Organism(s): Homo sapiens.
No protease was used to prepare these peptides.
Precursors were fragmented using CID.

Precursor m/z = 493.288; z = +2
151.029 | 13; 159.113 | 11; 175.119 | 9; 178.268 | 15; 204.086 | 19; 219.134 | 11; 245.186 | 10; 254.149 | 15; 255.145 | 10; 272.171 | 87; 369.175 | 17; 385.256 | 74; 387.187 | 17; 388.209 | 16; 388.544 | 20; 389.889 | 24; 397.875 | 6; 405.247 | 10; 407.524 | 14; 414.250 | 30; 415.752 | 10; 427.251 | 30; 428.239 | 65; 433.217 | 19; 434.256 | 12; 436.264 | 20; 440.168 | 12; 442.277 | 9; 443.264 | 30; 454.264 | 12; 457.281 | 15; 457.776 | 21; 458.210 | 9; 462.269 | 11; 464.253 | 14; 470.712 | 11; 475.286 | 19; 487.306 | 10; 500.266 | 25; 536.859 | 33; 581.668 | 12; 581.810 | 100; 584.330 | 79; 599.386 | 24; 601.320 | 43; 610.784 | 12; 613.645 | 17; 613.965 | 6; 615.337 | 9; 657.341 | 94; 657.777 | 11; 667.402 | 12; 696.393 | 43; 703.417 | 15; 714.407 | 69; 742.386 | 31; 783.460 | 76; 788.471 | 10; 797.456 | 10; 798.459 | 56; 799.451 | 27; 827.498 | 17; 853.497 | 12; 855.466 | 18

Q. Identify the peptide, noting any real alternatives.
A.
1. GTLDLTLPR	very high

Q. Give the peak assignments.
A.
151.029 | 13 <none>; 159.113 | 11 <none>; 175.119 | 9 <y1>; 178.268 | 15 <none>; 204.086 | 19 <none>; 219.134 | 11 <none>; 245.186 | 10 <none>; 254.149 | 15 <b3-H2O>; 255.145 | 10 <y2-NH3>; 272.171 | 87 <y2>; 369.175 | 17 <b4-H2O>; 385.256 | 74 <y3>; 387.187 | 17 <b4>; 388.209 | 16 <none>; 388.544 | 20 <none>; 389.889 | 24 <none>; 397.875 | 6 <none>; 405.247 | 10 <y7-H2O^2>; 407.524 | 14 <none>; 414.250 | 30 <y7^2>; 415.752 | 10 <none>; 427.251 | 30 <none>; 428.239 | 65 <none>; 433.217 | 19 <none>; 434.256 | 12 <none>; 436.264 | 20 <none>; 440.168 | 12 <none>; 442.277 | 9 <none>; 443.264 | 30 <none>; 454.264 | 12 <none>; 457.281 | 15 <none>; 457.776 | 21 <none>; 458.210 | 9 <none>; 462.269 | 11 <none>; 464.253 | 14 <none>; 470.712 | 11 <none>; 475.286 | 19 <none>; 487.306 | 10 <none>; 500.266 | 25 <b5>; 536.859 | 33 <none>; 581.668 | 12 <none>; 581.810 | 100 <none>; 584.330 | 79 <none>; 599.386 | 24 <y5>; 601.320 | 43 <b6>; 610.784 | 12 <none>; 613.645 | 17 <none>; 613.965 | 6 <none>; 615.337 | 9 <none>; 657.341 | 94 <none>; 657.777 | 11 <none>; 667.402 | 12 <none>; 696.393 | 43 <b7-H2O>; 703.417 | 15 <none>; 714.407 | 69 <b7>; 742.386 | 31 <none>; 783.460 | 76 <none>; 788.471 | 10 <none>; 797.456 | 10 <none>; 798.459 | 56 <none>; 799.451 | 27 <none>; 827.498 | 17 <y7>; 853.497 | 12 <none>; 855.466 | 18 <none>

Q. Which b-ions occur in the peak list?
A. b4, b5, b6 and b7.

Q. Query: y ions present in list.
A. y1, y2, y3, y5 and y7.

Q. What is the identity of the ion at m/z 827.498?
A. The ion y7 accounts for m/z 827.498: the last 7 residues (LDLTLPR), charge 1+.

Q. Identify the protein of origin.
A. Rho guanine nucleotide exchange factor 37 (ARHGEF37, A1IGU5), residues 521 to 529.